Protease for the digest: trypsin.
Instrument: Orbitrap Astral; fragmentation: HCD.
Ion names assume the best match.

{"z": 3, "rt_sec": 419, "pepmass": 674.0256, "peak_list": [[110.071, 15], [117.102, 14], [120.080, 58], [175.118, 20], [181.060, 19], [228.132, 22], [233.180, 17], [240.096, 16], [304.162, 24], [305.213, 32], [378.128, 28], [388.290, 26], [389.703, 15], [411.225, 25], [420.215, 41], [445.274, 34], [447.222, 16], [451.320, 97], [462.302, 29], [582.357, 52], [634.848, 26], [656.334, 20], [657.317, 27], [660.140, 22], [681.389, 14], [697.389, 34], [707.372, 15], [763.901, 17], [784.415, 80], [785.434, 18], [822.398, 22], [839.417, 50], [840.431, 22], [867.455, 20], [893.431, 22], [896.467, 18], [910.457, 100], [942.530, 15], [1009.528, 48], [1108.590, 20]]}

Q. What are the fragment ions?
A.
y1	451.320
y2	582.357
y3	697.389
y4	784.415
b1	462.302
b4	839.417
b4++	420.215
b5	910.457
b6	1009.528
b7	1108.590
b3-NH3	707.372
b4-NH3	822.398
b5-NH3	893.431
b5-NH3++	447.222
internal VQ	228.132
internal FDD	378.128
Imm-F	120.080
cleaved tag	305.213

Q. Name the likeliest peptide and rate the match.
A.
- [TMTpro]-R[Deamidated]FDDAVVQSDMK[TMTpro], 90%

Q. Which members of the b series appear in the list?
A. b1, b4, b5, b6 and b7.

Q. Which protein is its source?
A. Heat shock cognate 71 kDa protein (HSPA8, P11142), residues 77 to 88.

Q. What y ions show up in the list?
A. y1, y2, y3 and y4.